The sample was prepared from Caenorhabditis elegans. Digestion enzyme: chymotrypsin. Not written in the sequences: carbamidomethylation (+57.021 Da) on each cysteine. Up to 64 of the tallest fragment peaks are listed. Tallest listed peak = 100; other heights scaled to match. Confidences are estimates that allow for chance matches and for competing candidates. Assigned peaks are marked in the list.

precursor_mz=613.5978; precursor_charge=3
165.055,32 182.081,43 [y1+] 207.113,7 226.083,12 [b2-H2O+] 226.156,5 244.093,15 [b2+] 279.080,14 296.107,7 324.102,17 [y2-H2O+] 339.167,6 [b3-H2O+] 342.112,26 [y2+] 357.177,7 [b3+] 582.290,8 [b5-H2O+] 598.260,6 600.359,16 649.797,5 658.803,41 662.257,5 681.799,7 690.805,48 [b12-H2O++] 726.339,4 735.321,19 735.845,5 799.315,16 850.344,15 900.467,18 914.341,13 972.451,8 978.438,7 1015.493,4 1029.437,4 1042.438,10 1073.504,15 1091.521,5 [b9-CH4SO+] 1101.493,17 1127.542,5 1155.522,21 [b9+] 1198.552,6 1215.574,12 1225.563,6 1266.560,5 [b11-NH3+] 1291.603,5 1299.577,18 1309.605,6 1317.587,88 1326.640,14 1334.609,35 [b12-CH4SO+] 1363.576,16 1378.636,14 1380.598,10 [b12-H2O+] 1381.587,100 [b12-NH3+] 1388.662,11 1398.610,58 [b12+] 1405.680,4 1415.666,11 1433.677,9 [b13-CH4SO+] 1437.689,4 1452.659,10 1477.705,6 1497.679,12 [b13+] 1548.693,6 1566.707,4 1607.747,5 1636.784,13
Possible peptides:
#1 QDLKDHM[+15.9949]RDAGDVCY - 90%
Modifications: oxidation on M7; Chemical formula: C74H115N23O28S2; Precursor mass error: -0.4 ppm; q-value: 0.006; Protein's organism: Caenorhabditis elegans; Precursor neutral mass: 1837.772 Da